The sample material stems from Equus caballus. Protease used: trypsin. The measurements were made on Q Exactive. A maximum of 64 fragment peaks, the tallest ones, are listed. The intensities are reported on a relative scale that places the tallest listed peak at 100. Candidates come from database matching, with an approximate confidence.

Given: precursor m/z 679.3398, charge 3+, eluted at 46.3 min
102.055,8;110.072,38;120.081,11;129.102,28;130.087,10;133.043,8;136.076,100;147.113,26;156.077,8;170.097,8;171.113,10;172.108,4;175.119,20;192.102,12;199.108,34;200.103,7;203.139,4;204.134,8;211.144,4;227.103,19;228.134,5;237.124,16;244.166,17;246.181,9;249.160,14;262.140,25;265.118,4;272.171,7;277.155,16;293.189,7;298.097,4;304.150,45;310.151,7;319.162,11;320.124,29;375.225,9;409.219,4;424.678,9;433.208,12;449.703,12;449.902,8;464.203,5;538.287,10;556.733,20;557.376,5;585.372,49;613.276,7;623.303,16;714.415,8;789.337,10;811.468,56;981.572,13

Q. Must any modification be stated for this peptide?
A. Yes, it is modified: carbamidomethylation on C3.

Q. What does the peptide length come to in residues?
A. 17 residues.

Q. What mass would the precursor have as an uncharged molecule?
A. 2034.998 Da, found by subtracting 1.00728 from the m/z and multiplying the difference by 3.

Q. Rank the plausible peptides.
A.
#1 YTC[+57.0215]HVQHEGLPEPVTLR (near certain, 99%)

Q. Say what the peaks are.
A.
102.055  immonium E
110.072  immonium H
133.043  immonium C(cam)
136.076  immonium Y
171.113  GL internal
175.119  y1
199.108  PE-CO internal
211.144  LP internal
227.103  PE internal
228.134  VQ internal
237.124  a2
265.118  b2
293.189  y5++
298.097  C[+57.0215]H internal
556.733  b9++
585.372  y5
613.276  b10++
714.415  y6
789.337  b6
811.468  y7
981.572  y9

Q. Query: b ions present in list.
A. b2, b6, b9 and b10.

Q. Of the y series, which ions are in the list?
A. y1, y5, y6, y7 and y9.

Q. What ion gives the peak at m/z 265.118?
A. The peak at m/z 265.118 is the ion b2, which here means the first 2 residues (YT), charge 1+.